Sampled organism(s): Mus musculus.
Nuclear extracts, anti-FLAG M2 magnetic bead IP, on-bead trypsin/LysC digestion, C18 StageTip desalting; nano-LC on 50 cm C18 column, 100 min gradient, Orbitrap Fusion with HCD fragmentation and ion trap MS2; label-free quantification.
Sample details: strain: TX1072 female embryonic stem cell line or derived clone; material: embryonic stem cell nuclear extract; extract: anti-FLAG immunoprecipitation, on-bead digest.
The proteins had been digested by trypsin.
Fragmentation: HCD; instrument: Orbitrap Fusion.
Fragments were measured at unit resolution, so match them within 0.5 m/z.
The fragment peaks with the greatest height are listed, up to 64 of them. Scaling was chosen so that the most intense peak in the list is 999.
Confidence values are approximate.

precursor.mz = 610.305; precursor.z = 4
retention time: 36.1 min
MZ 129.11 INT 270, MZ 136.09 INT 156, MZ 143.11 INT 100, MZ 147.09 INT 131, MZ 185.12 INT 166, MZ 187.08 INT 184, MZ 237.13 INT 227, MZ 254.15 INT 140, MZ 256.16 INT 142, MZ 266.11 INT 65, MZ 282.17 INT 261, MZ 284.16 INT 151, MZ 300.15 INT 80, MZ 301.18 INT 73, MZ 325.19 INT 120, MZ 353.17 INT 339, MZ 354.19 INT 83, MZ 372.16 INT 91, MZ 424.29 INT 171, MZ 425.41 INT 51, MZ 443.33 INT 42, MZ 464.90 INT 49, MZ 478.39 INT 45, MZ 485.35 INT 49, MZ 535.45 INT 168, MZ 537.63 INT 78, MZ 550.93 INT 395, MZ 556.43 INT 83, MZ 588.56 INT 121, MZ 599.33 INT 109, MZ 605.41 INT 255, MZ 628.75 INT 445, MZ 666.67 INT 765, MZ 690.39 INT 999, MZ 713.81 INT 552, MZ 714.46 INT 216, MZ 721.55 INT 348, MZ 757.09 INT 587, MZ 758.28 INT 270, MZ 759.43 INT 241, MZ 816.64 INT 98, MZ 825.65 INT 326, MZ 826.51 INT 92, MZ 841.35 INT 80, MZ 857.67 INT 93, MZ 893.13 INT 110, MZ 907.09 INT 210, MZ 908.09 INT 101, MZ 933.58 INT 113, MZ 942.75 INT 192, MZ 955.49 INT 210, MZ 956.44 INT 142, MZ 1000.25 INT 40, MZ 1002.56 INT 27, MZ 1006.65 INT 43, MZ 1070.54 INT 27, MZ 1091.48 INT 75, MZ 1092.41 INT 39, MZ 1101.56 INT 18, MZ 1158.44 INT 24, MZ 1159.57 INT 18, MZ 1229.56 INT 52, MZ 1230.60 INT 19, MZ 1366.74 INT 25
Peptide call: EGLAALAYHAGLSDSARDEVQHK
ID confidence: 99%
Intensity explained: 68% | Bond coverage: 13 of 22 | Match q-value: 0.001 | Protein match: RecQ-like DNA helicase BLM (Blm, O88700) | Position in protein: 919-941 | Protein's organism: Mus musculus | Measured neutral mass: 2437.191 Da | Order taken from the database: E1-G2, G11-D14, S15-E19, V20-Q21
Matched peaks:
MZ 129.11 INT 270 (y1-H2O), MZ 136.09 INT 156 (immonium Y), MZ 143.11 INT 100 (unknown), MZ 147.09 INT 131 (y1), MZ 185.12 INT 166 (unknown), MZ 187.08 INT 184 (b2), MZ 237.13 INT 227 (unknown), MZ 254.15 INT 140 (unknown), MZ 256.16 INT 142 (y4²⁺), MZ 266.11 INT 65 (y2-H2O), MZ 282.17 INT 261 (b3-H2O), MZ 284.16 INT 151 (y2), MZ 300.15 INT 80 (b3), MZ 301.18 INT 73 (unknown), MZ 325.19 INT 120 (unknown), MZ 353.17 INT 339 (b4-H2O), MZ 354.19 INT 83 (b4-H2O 13C), MZ 372.16 INT 91 (unknown), MZ 424.29 INT 171 (b5-H2O), MZ 425.41 INT 51 (b5-H2O 13C), MZ 443.33 INT 42 (unknown), MZ 464.90 INT 49 (unknown), MZ 478.39 INT 45 (unknown), MZ 485.35 INT 49 (unknown), MZ 535.45 INT 168 (y9²⁺), MZ 537.63 INT 78 (unknown), MZ 550.93 INT 395 (y15³⁺), MZ 556.43 INT 83 (unknown), MZ 588.56 INT 121 (unknown), MZ 599.33 INT 109 (unknown), MZ 605.41 INT 255 (unknown), MZ 628.75 INT 445 (y17³⁺), MZ 666.67 INT 765 (y18³⁺), MZ 690.39 INT 999 (y19³⁺), MZ 713.81 INT 552 (y20³⁺), MZ 714.46 INT 216 (unknown), MZ 721.55 INT 348 (y13²⁺), MZ 757.09 INT 587 (y14²⁺), MZ 758.28 INT 270 (unknown), MZ 759.43 INT 241 (unknown), MZ 816.64 INT 98 (y15-H2O²⁺), MZ 825.65 INT 326 (y15²⁺), MZ 826.51 INT 92 (unknown), MZ 841.35 INT 80 (unknown), MZ 857.67 INT 93 (unknown), MZ 893.13 INT 110 (unknown), MZ 907.09 INT 210 (y16²⁺), MZ 908.09 INT 101 (unknown), MZ 933.58 INT 113 (y17-H2O²⁺), MZ 942.75 INT 192 (y17²⁺), MZ 955.49 INT 210 (b19-H2O²⁺), MZ 956.44 INT 142 (unknown), MZ 1000.25 INT 40 (unknown), MZ 1002.56 INT 27 (unknown), MZ 1006.65 INT 43 (unknown), MZ 1070.54 INT 27 (unknown), MZ 1091.48 INT 75 (unknown), MZ 1092.41 INT 39 (unknown), MZ 1101.56 INT 18 (unknown), MZ 1158.44 INT 24 (unknown), MZ 1159.57 INT 18 (unknown), MZ 1229.56 INT 52 (unknown), MZ 1230.60 INT 19 (unknown), MZ 1366.74 INT 25 (y12-H2O)